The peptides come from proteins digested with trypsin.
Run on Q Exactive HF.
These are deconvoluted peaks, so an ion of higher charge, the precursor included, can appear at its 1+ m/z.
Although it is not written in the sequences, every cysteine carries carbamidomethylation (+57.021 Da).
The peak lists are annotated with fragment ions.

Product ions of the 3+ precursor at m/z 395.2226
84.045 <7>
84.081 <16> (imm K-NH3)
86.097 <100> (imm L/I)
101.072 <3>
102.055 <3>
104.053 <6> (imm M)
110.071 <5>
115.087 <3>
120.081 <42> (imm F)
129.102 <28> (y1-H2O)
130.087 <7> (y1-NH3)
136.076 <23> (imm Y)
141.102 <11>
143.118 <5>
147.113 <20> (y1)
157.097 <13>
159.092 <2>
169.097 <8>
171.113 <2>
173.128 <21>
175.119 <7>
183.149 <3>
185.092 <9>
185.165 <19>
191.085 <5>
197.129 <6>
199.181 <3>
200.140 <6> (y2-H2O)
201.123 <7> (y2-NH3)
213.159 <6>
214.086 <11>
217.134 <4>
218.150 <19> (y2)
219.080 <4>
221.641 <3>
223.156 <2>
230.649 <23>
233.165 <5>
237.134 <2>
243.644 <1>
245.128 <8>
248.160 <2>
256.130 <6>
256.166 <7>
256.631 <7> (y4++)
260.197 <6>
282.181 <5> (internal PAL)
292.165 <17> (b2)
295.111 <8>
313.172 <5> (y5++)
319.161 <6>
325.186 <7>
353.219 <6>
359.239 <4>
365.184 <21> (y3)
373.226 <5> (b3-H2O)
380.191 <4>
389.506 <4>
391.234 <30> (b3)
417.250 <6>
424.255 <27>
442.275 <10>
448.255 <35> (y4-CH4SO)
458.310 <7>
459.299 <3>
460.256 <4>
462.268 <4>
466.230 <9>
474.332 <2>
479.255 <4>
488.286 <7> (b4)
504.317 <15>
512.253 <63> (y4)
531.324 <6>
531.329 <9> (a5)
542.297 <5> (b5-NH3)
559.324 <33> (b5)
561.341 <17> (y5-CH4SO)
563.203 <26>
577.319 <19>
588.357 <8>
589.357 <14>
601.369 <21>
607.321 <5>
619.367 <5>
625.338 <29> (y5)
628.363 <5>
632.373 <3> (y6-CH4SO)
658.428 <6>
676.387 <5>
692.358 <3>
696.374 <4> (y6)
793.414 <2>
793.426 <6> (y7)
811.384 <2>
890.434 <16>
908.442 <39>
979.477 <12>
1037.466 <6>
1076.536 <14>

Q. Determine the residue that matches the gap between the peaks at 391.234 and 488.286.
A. Between the peaks lies a gap of 97.052, matching proline (P), for which the residue mass is 97.053.

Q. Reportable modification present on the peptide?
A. Yep: oxidation on M8.

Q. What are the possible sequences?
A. YKVPALFM[+15.9949]AK [0.99]

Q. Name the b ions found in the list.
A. b2, b3, b4 and b5.

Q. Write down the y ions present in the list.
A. y1, y2, y3, y4, y5, y6 and y7.

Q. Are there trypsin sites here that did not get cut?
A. Cleavage did not occur after K2; the total is 1.

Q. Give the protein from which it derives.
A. Actin-related protein 4 (ARP4, Q84M92), residues 151 to 160 (not unique: other genes encoding it, 3).